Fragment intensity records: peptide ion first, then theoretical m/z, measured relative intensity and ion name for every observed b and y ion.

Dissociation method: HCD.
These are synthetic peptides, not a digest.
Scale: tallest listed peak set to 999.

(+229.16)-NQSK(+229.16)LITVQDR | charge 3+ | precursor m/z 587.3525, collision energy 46
175.119;999 y1|290.146;70 y2|344.213;250 b1|418.204;80 y3|458.784;460 b4++|472.272;160 b2|515.326;360 b5++|517.273;80 y4
559.304;110 b3|571.869;180 b6++|618.321;160 y5|622.392;110 b7++|644.893;30 y9++|671.927;10 b8++|708.922;20 y10++|731.405;130 y6
793.469;40 b10++|844.489;130 y7|916.562;20 b4|1029.646;10 b5

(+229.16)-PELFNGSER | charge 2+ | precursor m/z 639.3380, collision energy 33
175.119;999 y1|304.162;60 y2|391.194;20 y3|448.215;90 y4|456.266;500 b2|562.258;80 y5|569.350;360 b3|709.326;180 y6
716.418;280 b4|822.410;320 y7|830.461;190 b5|887.482;130 b6|951.453;90 y8|974.514;130 b7|1103.557;300 b8

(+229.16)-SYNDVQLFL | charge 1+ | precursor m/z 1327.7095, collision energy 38
317.202;170 b1|480.266;100 b2|594.308;100 b3|709.335;999 b4|808.404;190 b5|936.462;230 b6|1049.547;30 b7

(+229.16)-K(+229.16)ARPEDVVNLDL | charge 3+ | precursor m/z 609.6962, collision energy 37
132.102;150 y1|247.129;160 y2|294.218;40 b1++|407.787;70 b3++|520.834;50 b5++|578.348;999 b6++|587.428;20 b1|627.882;380 b7++
677.416;290 b8++|734.438;699 b9++|790.980;30 b10++|848.493;100 b11++|1155.689;20 b6|1254.757;20 b7|1467.868;20 b9

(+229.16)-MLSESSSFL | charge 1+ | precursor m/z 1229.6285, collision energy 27
279.170;10 y2|361.211;480 b1|474.295;769 b2|540.266;20 y5|561.327;430 b3|690.369;949 b4|777.401;689 b5|864.433;699 b6
869.425;50 y8|951.465;999 b7|1098.534;939 b8

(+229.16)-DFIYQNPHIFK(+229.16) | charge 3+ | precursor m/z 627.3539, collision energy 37
345.197;130 b1|376.276;450 y1|387.247;180 y4++|435.774;170 y5++|492.266;230 b2|523.344;999 y2|605.350;589 b3|622.817;110 b8++
636.428;809 y3|679.359;40 b9++|768.413;390 b4|773.487;180 y4|870.540;190 y5|896.472;380 b5|1010.514;440 b6

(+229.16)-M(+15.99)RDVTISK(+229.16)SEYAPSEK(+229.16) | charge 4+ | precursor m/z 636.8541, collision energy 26
345.205;428 y4++|541.304;143 b10+++|595.659;143 b11+++|619.338;999 b12+++|689.403;428 y4|928.503;285 b12++

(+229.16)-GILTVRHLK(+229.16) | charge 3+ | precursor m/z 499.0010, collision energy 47
287.192;260 b1|313.713;70 y3++|376.276;999 y1|400.276;649 b2|435.292;100 b6++|489.360;519 y2|513.360;440 b3|614.407;330 b4
626.419;250 y3|713.476;100 b5

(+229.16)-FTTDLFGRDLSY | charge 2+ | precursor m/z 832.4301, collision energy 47
182.081;130 y1|269.113;100 y2|377.239;290 b1|478.286;140 b2|579.334;70 b3|584.322;10 b8++|641.835;20 b9++|653.325;20 y5
694.361;999 b4|710.347;30 y6|807.445;300 b5|857.415;30 y7|954.513;40 b6|970.499;130 y8|1011.535;30 b7|1085.526;20 y9
1186.574;10 y10|1287.622;20 y11

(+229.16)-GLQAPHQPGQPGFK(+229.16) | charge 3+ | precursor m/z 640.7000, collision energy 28
339.213;57 y4++|376.276;86 y1|403.242;143 y5++|417.245;342 b6++|480.279;257 y7++|481.274;999 b7++|528.334;57 b3|544.309;57 y8++
558.312;86 b9++|580.366;57 y3|599.371;257 b4|622.341;428 b10++|677.418;714 y4|805.477;29 y5|833.483;171 b6|862.498;29 y6
959.551;457 y7|961.542;200 b7

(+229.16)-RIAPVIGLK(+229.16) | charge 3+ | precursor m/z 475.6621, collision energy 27
193.639;30 b1++|245.184;40 y2++|285.700;90 b3++|330.236;60 y4++|334.226;100 b4++|376.276;460 y1|383.760;500 b5++|440.303;769 b6++
468.813;380 b7++|489.360;250 y2|525.355;190 b8++|546.381;999 y3|570.393;50 b3|659.465;260 y4|758.534;40 y5|766.514;220 b5
855.586;70 y6|879.598;70 b6|936.619;60 b7

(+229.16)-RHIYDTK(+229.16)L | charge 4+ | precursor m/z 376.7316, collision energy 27
132.102;160 y1|262.169;30 b2++|305.506;40 b5+++|318.711;60 b3++|400.242;70 b4++|457.756;340 b5++|458.275;999 b7+++|489.360;70 y2
508.280;90 b6++